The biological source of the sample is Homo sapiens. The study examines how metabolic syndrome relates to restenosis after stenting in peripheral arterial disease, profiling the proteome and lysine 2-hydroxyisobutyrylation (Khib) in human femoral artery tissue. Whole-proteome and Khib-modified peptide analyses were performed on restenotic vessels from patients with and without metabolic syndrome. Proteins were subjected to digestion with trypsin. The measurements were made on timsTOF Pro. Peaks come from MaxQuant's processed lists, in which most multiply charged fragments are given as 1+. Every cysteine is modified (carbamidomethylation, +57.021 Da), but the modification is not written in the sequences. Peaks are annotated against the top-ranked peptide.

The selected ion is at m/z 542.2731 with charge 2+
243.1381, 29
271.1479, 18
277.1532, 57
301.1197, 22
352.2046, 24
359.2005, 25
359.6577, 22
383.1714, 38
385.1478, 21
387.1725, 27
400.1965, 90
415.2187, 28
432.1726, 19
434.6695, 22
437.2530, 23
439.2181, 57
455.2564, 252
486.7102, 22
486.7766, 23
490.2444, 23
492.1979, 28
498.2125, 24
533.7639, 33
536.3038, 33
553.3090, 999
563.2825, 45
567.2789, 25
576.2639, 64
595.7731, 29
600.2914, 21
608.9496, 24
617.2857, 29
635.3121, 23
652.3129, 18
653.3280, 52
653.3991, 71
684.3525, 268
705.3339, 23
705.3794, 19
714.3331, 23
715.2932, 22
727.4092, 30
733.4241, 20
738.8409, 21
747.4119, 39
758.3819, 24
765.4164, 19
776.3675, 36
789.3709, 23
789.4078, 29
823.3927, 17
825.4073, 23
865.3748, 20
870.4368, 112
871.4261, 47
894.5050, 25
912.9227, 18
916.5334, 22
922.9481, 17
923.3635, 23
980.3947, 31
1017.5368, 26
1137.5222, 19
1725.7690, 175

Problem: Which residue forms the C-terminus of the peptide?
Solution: Arginine (R).

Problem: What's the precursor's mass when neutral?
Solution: Mass (neutral) 1082.532 Da, computed as (m/z − 1.00728) × 2.

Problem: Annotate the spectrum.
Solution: 277.1532 -> y5 2+, 359.2005 -> y3, 383.1714 -> b3-NH3, 400.1965 -> b3, 432.1726 -> internal NWM, 533.7639 -> prec-NH3 2+, 553.3090 -> y5, 684.3525 -> y6, 870.4368 -> y7

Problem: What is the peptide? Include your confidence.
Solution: VNWMPPPSR 0.99

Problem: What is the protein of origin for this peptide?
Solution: Putative tenascin-XA (TNXA, Q16473), residues 262 to 270 (shared; other genes: 1).

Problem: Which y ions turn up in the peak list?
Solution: y3, y5, y6 and y7.

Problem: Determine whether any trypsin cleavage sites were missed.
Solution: None present.

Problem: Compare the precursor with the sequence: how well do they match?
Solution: The calculated m/z equals 542.2738; accordingly, the error equals -1.4 ppm.